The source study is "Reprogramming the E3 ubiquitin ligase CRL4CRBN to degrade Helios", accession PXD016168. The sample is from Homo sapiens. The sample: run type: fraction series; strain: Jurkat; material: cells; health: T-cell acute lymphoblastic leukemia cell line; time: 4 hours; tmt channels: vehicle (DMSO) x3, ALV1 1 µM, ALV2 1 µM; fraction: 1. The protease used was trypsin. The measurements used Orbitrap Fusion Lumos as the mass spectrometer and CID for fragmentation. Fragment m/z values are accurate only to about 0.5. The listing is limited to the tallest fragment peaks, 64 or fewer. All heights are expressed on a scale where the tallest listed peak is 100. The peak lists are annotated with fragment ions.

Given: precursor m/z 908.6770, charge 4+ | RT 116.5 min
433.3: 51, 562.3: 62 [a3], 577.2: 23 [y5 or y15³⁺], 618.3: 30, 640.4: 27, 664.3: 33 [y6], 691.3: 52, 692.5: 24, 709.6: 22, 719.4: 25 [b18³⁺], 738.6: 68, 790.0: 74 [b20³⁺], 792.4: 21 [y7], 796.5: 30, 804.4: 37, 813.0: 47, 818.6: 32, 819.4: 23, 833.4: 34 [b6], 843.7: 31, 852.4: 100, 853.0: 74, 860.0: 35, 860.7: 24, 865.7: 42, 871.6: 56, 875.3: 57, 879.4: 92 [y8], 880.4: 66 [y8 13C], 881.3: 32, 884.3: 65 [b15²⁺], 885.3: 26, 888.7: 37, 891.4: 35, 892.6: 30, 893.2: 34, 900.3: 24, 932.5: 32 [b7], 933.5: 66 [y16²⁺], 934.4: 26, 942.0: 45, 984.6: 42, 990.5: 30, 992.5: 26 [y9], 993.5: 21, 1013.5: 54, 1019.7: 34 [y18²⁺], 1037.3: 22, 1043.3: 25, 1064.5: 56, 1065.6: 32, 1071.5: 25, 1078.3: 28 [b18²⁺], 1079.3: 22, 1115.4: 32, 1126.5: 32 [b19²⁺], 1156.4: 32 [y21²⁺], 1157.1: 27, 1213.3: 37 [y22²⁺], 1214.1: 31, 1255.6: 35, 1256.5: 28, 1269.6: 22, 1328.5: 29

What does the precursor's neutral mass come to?
From (m/z − 1.00728) × 4 we get 3630.679 Da.

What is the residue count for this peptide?
31 residues long.

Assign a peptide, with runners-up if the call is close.
[+229.1629]-M[+15.9949]NVAGDVFQNGESATHHNPDSWISQSASFPR - almost certain

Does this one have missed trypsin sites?
Missed cleavages: none.

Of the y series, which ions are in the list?
y6, y7, y8, y9, y16, y18, y21 and y22.

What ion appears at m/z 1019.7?
That's y18²⁺ at m/z 1019.7, in other words the last 18 residues (ATHHNPDSWISQSASFPR), charge 2+.